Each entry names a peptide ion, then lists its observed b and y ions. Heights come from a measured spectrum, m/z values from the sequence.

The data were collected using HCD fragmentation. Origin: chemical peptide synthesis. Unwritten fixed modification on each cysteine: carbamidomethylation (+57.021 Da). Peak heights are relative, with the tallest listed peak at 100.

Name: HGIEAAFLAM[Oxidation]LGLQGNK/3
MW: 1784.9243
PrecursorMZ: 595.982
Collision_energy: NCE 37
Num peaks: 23
147.113 14 y1+
195.088 11 b2+
219.111 2 b4++
261.156 14 y2+
280.164 2 y5++
308.172 8 b3+
318.177 22 y3+
363.682 6 b7++
420.224 16 b8++
437.214 9 b4+
446.236 15 y4+
455.743 7 b9++
508.251 19 b5+
559.320 10 y5+
579.289 70 b6+
616.341 44 y6+
726.357 100 b7+
729.425 28 y7+
839.441 23 b8+
876.461 10 y8+
910.478 19 b9+
947.498 12 y9+
1057.514 8 b10+

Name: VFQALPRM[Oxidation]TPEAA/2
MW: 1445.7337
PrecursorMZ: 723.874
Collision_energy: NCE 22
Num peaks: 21
161.092 4 y2+
247.144 11 b2+
375.203 23 b3+
387.187 25 y4+
444.716 1 y8++
446.240 34 b4+
488.235 2 y5+
530.784 3 b9++
559.324 48 b5+
600.806 25 y11++
643.832 21 b11++
674.340 10 y12++
679.350 33 b12++
791.372 3 y7+
888.424 100 y8+
959.513 2 b8+
1001.508 18 y9+
1060.561 21 b9+
1072.546 22 y10+
1200.604 8 y11+
1286.656 3 b11+

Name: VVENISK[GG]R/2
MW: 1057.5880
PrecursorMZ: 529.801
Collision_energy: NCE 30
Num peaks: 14
175.119 6 y1+
199.144 43 b2+
328.187 7 b3+
366.212 2 y5++
417.257 7 y2+
430.733 8 y6++
442.230 9 b4+
480.267 8 y7++
504.289 64 y3+
555.314 4 b5+
617.373 20 y4+
731.416 44 y5+
860.458 100 y6+
959.527 7 y7+

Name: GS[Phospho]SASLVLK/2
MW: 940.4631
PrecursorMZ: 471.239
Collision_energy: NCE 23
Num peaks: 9
147.113 56 y1+
225.027 27 b2+
260.197 68 y2+
359.265 21 y3+
383.096 4 b4+
472.349 18 y4+
559.381 100 y5+
630.419 85 y6+
717.451 76 y7+

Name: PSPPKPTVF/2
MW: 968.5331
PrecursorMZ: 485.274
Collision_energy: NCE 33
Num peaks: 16
166.086 40 y1+
185.092 47 b2+
254.150 1 b5++
265.155 6 y2+
282.145 3 b3+
344.705 4 y6++
366.202 1 y3+
393.231 69 y7++
402.734 2 b8++
463.255 25 y4+
507.293 2 b5+
591.350 6 y5+
688.403 35 y6+
785.456 100 y7+
804.461 4 b8+
872.488 16 y8+

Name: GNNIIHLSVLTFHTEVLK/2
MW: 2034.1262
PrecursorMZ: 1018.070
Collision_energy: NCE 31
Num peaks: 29
147.113 8 y1+
172.072 19 b2+
260.197 12 y2+
286.115 93 b3+
359.265 10 y3+
399.199 72 b4+
488.308 16 y4+
512.283 19 b5+
589.356 26 y5+
649.342 71 b6+
723.896 11 b13++
726.414 28 y6+
762.426 100 b7+
774.420 17 b14++
818.975 12 y14++
838.941 50 b15++
849.458 19 b8+
873.483 17 y7+
888.476 30 b16++
945.018 9 b17++
948.526 13 b9+
974.531 26 y8+
1061.610 9 b10+
1087.615 32 y9+
1186.683 18 y10+
1273.715 77 y11+
1386.799 40 y12+
1523.858 59 y13+
1636.942 17 y14+

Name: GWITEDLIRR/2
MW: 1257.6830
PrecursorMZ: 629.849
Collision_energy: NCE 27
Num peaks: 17
175.119 75 y1+
244.108 100 b2+
331.220 8 y2+
336.711 20 y5++
357.192 21 b3+
451.756 15 y7++
458.240 20 b4+
508.298 33 y8++
557.388 76 y4+
601.338 15 y9++
672.415 19 y5+
702.309 24 b6+
801.458 9 y6+
902.505 28 y7+
928.477 7 b8+
1015.589 9 y8+
1084.579 62 b9+

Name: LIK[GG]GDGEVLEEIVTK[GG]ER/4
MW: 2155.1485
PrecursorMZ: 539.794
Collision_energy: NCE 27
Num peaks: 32
175.119 6 y1+
227.175 11 b2+
304.162 14 y2+
324.177 13 y4++
373.711 14 y5++
410.894 6 y9+++
414.217 6 b7++
430.253 5 y6++
443.917 4 y10+++
463.751 5 b8++
469.313 4 b3+
494.775 5 y7++
520.293 4 b9++
546.299 27 y3+
559.296 12 y8++
584.814 9 b10++
615.838 29 y9++
641.362 5 b5+
644.001 3 y15+++
647.347 100 y4+
649.335 12 b11++
665.372 8 y10++
698.383 5 b6+
746.416 70 y5+
827.426 40 b7+
859.500 24 y6+
926.494 23 b8+
988.542 20 y7+
1039.578 4 b9+
1117.585 9 y8+
1168.621 2 b10+
1297.663 6 b11+

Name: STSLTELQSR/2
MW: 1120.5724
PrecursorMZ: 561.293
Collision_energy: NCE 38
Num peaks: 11
175.119 17 y1+
189.087 22 b2+
262.151 14 y2+
276.119 6 b3+
367.196 2 y6++
390.210 18 y3+
503.294 47 y4+
632.336 39 y5+
733.384 100 y6+
846.468 22 y7+
933.500 45 y8+

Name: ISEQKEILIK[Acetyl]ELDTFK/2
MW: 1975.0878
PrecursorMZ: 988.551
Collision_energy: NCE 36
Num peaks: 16
147.113 53 y1+
201.123 16 b2+
294.181 50 y2+
395.229 52 y3+
510.256 46 y4+
586.320 12 b5+
623.340 44 y5+
715.362 69 b6+
752.383 43 y6+
828.446 41 b7+
922.488 100 y7+
941.530 16 b8+
1035.572 48 y8+
1148.656 66 y9+
1261.740 19 y10+
1390.783 23 y11+

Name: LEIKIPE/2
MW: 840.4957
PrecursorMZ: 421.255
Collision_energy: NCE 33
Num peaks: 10
148.060 2 y1+
243.134 31 b2+
245.113 100 y2+
356.218 4 b3+
358.197 15 y3+
484.313 41 b4+
486.292 5 y4+
597.397 5 b5+
599.376 9 y5+
728.419 5 y6+

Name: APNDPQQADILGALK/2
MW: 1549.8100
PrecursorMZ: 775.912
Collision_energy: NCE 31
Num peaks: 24
147.113 33 y1+
169.097 21 b2+
260.197 30 y2+
283.140 12 b3+
331.234 8 y3+
388.255 35 y4+
398.167 100 b4+
495.220 3 b5+
501.340 25 y5+
577.332 42 y11++
614.424 21 y6+
634.846 4 y12++
729.451 17 y7+
740.394 42 y14++
751.337 11 b7+
800.488 36 y8+
822.374 3 b8+
928.546 27 y9+
937.401 13 b9+
1050.485 12 b10+
1056.605 9 y10+
1153.658 93 y11+
1268.684 15 y12+
1382.727 11 y13+

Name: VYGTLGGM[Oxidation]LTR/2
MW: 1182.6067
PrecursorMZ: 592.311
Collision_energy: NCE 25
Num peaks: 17
175.119 5 y1+
263.139 39 b2+
276.167 4 y2+
320.160 13 b3+
382.210 5 y7++
389.251 3 y3+
421.208 13 b4+
432.734 3 y8++
461.245 5 y9++
536.286 2 y4+
542.776 17 y10++
593.308 48 y5+
650.329 88 y6+
763.413 38 y7+
864.461 12 y8+
921.482 100 y9+
1084.546 8 y10+